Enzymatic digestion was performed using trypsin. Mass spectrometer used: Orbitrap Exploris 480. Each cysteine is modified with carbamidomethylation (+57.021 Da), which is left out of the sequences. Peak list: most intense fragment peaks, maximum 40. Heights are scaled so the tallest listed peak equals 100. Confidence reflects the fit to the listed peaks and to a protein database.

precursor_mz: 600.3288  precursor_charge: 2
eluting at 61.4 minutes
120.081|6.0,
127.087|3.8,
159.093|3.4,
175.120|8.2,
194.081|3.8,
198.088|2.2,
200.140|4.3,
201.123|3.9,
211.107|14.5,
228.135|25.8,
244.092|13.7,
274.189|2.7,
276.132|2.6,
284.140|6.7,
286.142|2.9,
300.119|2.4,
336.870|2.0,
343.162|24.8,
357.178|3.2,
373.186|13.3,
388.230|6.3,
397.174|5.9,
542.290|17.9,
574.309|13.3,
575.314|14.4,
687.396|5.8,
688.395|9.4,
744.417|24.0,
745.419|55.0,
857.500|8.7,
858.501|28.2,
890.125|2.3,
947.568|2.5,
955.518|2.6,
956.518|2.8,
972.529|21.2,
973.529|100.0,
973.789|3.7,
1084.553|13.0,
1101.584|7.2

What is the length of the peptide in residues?
Residue count: 10.

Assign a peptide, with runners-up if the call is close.
1. VQDLGLWNVR (0.99)

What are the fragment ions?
{"b2": 228.135, "b3": 343.162, "y6": 744.417, "y8": 972.529, "b2-NH3": 211.107, "y4": 574.309, "y7": 857.500, "y1": 175.120, "y3": 388.230, "y5": 687.396, "a2": 200.140, "Imm-W": 159.093, "internal QDL": 357.178, "internal DLG": 286.142, "y2": 274.189}

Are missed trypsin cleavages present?
No missed cleavages.

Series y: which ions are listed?
y1, y2, y3, y4, y5, y6, y7 and y8.